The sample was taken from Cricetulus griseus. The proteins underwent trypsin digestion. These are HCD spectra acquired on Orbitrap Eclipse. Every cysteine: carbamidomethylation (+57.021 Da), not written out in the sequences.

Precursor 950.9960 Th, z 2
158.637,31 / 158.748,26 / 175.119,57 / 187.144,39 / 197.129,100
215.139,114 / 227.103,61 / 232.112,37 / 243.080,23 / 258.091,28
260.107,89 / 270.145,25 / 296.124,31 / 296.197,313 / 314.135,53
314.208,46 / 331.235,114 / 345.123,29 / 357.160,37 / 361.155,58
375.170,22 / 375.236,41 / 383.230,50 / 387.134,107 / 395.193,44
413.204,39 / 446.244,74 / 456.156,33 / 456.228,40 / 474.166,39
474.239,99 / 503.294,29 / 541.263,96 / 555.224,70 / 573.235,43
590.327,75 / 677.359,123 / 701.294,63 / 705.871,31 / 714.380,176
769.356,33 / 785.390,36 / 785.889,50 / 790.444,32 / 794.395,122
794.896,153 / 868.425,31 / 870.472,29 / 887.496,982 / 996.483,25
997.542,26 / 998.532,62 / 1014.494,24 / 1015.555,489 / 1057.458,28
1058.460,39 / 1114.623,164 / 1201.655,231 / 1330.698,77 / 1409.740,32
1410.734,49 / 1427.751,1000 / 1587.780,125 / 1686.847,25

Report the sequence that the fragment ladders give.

The 2+ precursor at m/z 950.9960 corresponds to a neutral mass of 1899.977 Da.

y ions read from the C-terminal end; the starting point is water plus a proton (19.018):
y1 175.119: +156.101 = R
y3 375.236: +200.117 = a mass that would fit L/I + S, or T + V
y4 503.294: +128.058 = Q
y5 590.327: +87.033 = S
y6 677.359: +87.032 = S
y7 790.444: +113.085 = L/I
y8 887.496: +97.052 = P
y9 1015.555: +128.059 = Q
y10 1114.623: +99.068 = V
y11 1201.655: +87.032 = S
y12 1330.698: +129.043 = E
y13 1427.751: +97.053 = P
y14 1587.780: +160.029 = C(+57.02)
y15 1686.847: +99.067 = V
Gap from the last y ion to MH+: 214.14 = a mass that would fit L/I + T

In the b series, reading runs from the N-terminus and begins at a proton (1.007):
b2 215.139: +214.132 = a mass that would fit L/I + T
b3 314.208: +99.069 = V
b4 474.239: +160.031 = C(+57.02)
b ion 1014.494: +540.255 = a stretch of undetermined residues

The steps fix <214.132>VCPESVQPLSSQ<200.117>R, where a mass stands for residues that they leave open. I and L are not distinguished.

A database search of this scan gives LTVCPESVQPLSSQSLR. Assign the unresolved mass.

Gap 214.132 -> LT (214.132)
Gap 200.117 -> SL (200.116)
Calculated mass 1899.972 Da; observed 1899.977 Da.

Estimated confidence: 99%
Assigned peaks: 175.119 = y1; 375.236 = y3; 503.294 = y4; 590.327 = y5; 677.359 = y6; 790.444 = y7; 887.496 = y8; 1015.555 = y9; 1114.623 = y10; 1201.655 = y11; 1330.698 = y12; 1427.751 = y13; 714.380 = y13^2+; 1587.780 = y14; 794.395 = y14^2+; 1686.847 = y15; 215.139 = b2; 314.208 = b3; 474.239 = b4; 1014.494 = b9; 870.472 = y8-NH3; 997.542 = y9-H2O; 998.532 = y9-NH3; 1409.740 = y13-H2O; 1410.734 = y13-NH3; 705.871 = y13-NH3^2+; 785.390 = y14-H2O^2+; 785.889 = y14-NH3^2+; 197.129 = b2-H2O; 296.197 = b3-H2O; 456.228 = b4-H2O; 769.356 = b7-H2O; 868.425 = b8-H2O; 996.483 = b9-H2O; 187.144 = a2; 446.244 = a4; 227.103 = internal-PE; 232.112 = internal-VC-CO; 258.091 = internal-CP; 260.107 = internal-VC; 296.124 = internal-PES-H2O; 314.135 = internal-PES; 357.160 = internal-VCP; 361.155 = internal-TVC; 387.134 = internal-CPE; 413.204 = internal-PESV; 474.166 = internal-CPES; 541.263 = internal-PESVQ; 794.896 = y14^2+ iso1